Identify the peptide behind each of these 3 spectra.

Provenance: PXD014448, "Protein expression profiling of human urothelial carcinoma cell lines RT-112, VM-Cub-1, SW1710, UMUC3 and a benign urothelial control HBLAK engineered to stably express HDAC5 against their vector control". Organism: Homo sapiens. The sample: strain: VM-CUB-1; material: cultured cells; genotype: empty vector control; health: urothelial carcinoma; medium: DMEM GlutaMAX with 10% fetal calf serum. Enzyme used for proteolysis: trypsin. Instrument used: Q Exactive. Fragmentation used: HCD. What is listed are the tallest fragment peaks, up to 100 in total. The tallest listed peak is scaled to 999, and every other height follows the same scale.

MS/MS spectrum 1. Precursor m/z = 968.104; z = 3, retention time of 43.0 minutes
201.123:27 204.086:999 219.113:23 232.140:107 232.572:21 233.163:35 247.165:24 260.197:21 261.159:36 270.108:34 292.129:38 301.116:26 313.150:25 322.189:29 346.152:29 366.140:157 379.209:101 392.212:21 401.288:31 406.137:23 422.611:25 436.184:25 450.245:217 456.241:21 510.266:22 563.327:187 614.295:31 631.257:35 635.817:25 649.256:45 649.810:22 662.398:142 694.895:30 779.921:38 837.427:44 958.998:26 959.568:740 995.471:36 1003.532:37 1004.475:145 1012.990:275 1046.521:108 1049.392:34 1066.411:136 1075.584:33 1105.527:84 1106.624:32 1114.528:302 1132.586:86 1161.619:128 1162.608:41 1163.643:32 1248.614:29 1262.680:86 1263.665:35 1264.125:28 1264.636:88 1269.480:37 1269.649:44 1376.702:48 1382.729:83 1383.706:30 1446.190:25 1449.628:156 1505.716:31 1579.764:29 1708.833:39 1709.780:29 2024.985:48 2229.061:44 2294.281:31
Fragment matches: 232.140 y2 +GR; 379.209 y3 +F; 450.245 y4 +A; 563.327 y5 +I; 662.398 y6 +V; 959.568 y9 +PSL; 1161.619 y11 +SD; 1262.680 y12 +T; 1376.702 y13 +N; 649.256 b6; 1066.411 b10; 837.427 y16-NH3^2; 631.257 b6-H2O; 1049.392 b10-NH3; 204.086 ox HexNAc; 366.140 ox HexHexNAc; 1012.990 Y0^2; 1114.528 Y1^2; 2024.985 Y0; 201.123 internal-SL; 219.113 internal-AF; 346.152 internal-C(+57.02)GK
Peptide call: SSC(+57.02)GKENTSDPSLVIAFGR with an N-glycan of about 876 Da, composition not settled, taking the precursor as the M+1 isotope peak
ID confidence: probable, 90%

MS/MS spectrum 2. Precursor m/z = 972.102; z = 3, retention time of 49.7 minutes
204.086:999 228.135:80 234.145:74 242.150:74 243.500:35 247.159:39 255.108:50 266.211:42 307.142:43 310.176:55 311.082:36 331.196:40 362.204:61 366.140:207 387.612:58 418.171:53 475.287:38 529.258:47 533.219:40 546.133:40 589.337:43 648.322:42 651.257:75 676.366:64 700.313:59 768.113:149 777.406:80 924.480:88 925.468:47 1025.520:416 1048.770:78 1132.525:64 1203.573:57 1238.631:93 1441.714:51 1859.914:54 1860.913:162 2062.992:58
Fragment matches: 234.145 y2 +SK; 362.204 y3 +Q; 475.287 y4 +I; 589.337 y5 +N; 676.366 y6 +S; 777.406 y7 +T; 924.480 y8 +F; 1025.520 y9 +T; 1238.631 y11 +NV; 255.108 b3-H2O; 418.171 b4-H2O; 204.086 ox HexNAc; 366.140 ox HexHexNAc; 1859.914 Y0; 2062.992 Y1; 228.135 internal-NI; 242.150 internal-IQ
Peptide call: GQSYSVN(+1054.37)VTFTSNIQSK
ID confidence: probable, 90%

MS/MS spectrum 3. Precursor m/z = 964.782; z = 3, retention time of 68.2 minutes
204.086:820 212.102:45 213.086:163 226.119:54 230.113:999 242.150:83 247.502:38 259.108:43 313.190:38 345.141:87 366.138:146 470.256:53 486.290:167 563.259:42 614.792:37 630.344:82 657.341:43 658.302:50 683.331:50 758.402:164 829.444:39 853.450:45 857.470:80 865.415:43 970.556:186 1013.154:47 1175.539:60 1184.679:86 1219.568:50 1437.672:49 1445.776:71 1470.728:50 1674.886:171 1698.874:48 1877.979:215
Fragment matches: 486.290 y4; 630.344 y6 +GS; 758.402 y7 +Q; 857.470 y8 +V; 970.556 y9 +L; 1184.679 y11 +TL; 230.113 b2 +TQ; 212.102 b2-H2O; 213.086 b2-NH3; 204.086 ox HexNAc; 366.138 ox HexHexNAc; 1674.886 Y0; 1877.979 Y1
Peptide call: TQN(+1216.42)FTLLVQGSPELK as its M+1 isotope
ID confidence: probable, 90%